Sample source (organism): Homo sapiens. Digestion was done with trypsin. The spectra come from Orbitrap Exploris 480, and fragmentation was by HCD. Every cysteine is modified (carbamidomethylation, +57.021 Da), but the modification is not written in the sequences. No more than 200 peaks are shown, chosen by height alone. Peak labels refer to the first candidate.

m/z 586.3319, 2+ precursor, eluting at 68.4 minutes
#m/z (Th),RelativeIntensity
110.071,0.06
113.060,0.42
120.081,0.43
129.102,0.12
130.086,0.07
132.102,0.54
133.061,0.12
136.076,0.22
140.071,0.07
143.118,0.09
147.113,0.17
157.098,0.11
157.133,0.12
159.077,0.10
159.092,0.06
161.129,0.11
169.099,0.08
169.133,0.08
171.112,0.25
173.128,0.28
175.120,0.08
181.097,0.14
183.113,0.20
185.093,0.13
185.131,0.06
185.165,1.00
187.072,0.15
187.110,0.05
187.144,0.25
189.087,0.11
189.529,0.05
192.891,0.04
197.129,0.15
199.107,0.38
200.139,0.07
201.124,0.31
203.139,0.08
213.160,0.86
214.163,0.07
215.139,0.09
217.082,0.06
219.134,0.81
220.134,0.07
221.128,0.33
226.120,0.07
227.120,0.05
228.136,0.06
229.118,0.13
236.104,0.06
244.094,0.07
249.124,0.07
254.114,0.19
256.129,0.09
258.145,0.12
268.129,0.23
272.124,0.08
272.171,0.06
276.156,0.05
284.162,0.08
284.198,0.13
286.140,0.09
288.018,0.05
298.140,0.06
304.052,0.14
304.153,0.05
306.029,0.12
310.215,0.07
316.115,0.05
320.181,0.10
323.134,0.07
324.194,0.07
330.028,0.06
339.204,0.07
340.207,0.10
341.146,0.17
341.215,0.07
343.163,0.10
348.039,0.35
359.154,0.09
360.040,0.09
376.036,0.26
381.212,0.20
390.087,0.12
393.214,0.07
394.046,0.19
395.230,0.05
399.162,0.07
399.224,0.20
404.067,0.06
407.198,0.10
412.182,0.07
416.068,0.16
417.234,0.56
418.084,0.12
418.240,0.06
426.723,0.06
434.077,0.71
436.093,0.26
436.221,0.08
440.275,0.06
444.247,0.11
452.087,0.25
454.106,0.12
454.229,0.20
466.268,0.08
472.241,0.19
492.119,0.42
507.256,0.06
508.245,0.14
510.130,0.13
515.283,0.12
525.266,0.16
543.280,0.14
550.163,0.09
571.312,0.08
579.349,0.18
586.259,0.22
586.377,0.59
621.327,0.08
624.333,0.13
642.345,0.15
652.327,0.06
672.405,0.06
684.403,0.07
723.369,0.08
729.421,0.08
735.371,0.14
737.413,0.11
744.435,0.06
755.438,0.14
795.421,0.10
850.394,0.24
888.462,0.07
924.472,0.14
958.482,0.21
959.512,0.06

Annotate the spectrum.
132.102 y1; 219.134 y2; 320.181 y3; 417.234 y4; 888.462 y9; 959.512 y10; 213.160 b2; 284.198 b3; 642.345 b7; 201.124 y2-H2O; 399.224 y4-H2O; 624.333 b7-H2O; 737.413 b8-H2O; 185.165 a2; 254.114 int(PSS-H2O); 256.129 int(APS); 268.129 int(PTS-H2O); 272.124 int(PSS); 286.140 int(PTS); 343.163 int(APSS); 359.154 int(PSSS); 472.241 int(PSSSL); 214.163 b2 isotope; 418.240 y4 isotope

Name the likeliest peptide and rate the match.
VIAPSSSLPTSL
Conf.: 99%
Competing matches: none in contention

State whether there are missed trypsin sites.
Missed sites: 0.

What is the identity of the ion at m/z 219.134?
The signal at m/z 219.134 corresponds to y2, namely the last 2 residues (SL), charge 1+.